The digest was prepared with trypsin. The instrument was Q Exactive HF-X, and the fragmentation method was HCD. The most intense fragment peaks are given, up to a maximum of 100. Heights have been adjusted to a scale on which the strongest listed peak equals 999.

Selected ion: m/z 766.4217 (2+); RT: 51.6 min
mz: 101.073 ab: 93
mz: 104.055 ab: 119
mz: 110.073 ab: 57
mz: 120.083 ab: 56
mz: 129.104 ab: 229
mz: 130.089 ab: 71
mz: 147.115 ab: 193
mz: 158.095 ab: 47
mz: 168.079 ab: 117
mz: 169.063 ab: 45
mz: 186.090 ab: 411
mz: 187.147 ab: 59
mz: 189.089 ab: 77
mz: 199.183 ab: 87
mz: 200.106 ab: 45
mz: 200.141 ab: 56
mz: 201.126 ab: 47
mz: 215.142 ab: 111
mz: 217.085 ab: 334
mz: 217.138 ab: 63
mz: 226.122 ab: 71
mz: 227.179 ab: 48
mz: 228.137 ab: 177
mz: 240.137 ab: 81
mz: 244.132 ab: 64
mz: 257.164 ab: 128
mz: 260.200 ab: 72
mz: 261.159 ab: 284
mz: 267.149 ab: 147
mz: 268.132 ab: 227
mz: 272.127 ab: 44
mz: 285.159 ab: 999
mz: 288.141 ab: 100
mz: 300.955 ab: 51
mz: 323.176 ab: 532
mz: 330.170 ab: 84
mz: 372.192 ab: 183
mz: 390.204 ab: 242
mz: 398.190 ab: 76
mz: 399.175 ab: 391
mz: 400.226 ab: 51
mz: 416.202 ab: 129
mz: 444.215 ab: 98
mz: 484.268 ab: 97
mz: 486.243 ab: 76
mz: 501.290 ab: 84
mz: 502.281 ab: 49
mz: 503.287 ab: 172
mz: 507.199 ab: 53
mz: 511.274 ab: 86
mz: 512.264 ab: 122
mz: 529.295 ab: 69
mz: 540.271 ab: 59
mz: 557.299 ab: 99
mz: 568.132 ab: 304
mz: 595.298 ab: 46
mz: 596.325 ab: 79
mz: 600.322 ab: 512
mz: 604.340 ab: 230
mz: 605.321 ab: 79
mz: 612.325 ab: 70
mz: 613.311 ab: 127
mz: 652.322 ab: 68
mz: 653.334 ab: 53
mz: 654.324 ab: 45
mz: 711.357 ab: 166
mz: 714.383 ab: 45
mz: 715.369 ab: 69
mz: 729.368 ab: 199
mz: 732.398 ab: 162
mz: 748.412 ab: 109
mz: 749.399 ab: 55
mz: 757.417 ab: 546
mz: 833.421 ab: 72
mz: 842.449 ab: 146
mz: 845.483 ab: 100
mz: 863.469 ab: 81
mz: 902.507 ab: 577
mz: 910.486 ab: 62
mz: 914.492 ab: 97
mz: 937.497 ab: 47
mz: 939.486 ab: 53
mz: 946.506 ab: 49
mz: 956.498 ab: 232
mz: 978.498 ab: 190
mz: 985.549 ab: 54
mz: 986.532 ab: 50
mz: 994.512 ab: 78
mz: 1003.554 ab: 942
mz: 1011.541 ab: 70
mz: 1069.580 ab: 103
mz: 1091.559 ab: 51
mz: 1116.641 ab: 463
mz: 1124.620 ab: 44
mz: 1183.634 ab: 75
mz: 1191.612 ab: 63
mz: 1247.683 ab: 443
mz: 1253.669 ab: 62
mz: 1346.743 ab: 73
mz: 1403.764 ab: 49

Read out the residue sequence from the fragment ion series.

The precursor's neutral mass is 1530.829 Da, given m/z 766.4217 and charge 2+.

y ladder from the C-terminus, baseline water + proton = 19.018:
y1 147.115: +128.097 = K
y2 261.159: +114.044 = N
y3 390.204: +129.045 = E
y4 503.287: +113.083 = L/I
y5 604.340: +101.053 = T
y6 732.398: +128.058 = Q
y7 845.483: +113.085 = L/I
y8 902.507: +57.024 = G
y9 1003.554: +101.047 = T
y10 1116.641: +113.087 = L/I
y11 1247.683: +131.042 = M
y12 1346.743: +99.060 = V
y13 1403.764: +57.021 = G
Interval from the last y ion to the full peptide (MH+): 128.07 = Q

The b-ion series, read from the N-terminus, with a start of 1.007 (one proton):
b2 186.090: +185.083 = a gap that fits A + N, or G + Q (order open)
b3 285.159: +99.069 = V
b4 416.202: +131.043 = M

Peptide match QGVMLTGLQTIENK; calc. mass 1530.808 Da. The ladders do not distinguish L from I.

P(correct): 0.99
Explained peaks:
| m/z | ion |
|---|---|
| 285.159 | b3 |
| 1003.554 | y9 |
| 902.507 | y8 |
| 757.417 | p-H2O++ |
| 1116.641 | y10 |
| 1247.683 | y11 |
| 186.090 | b2 |
| 399.175 | b4-NH3 |
| 261.159 | y2 |
| 390.204 | y3 |
| 604.340 | y5 |
| 129.104 | y1-H2O |
| 268.132 | b3-NH3 |
| 147.115 | y1 |
| 372.192 | y3-H2O |
| 503.287 | y4 |
| 732.398 | y6 |
| 267.149 | b3-H2O |
| 416.202 | b4 |
| 257.164 | a3 |
| 613.311 | b6-NH3 |
| 512.264 | b5-NH3 |
| 104.055 | immonium M |
| 168.079 | b2-H2O |
| 215.142 | internal-LT |
| 845.483 | y7 |
| 288.141 | internal-GVM |
| 101.073 | a1 |
| 511.274 | b5-H2O |
| 398.190 | b4-H2O |
| 1346.743 | y12 |
| 130.089 | y1-NH3 |
| 612.325 | b6-H2O |
| 1011.541 | b10-H2O |
| 715.369 | y6-NH3 |
| 244.132 | y2-NH3 |
| 910.486 | b9-H2O |
| 1253.669 | b12-H2O |
| 187.147 | internal-LT-CO |
| 985.549 | y9-H2O |
| 400.226 | internal-TGLQ |
| 986.532 | y9-NH3 |
| 1403.764 | y13 |
| 502.281 | y9++ |
| 158.095 | a2 |
| 714.383 | y6-H2O |
| 169.063 | b2-NH3 |
| 1124.620 | b11-H2O |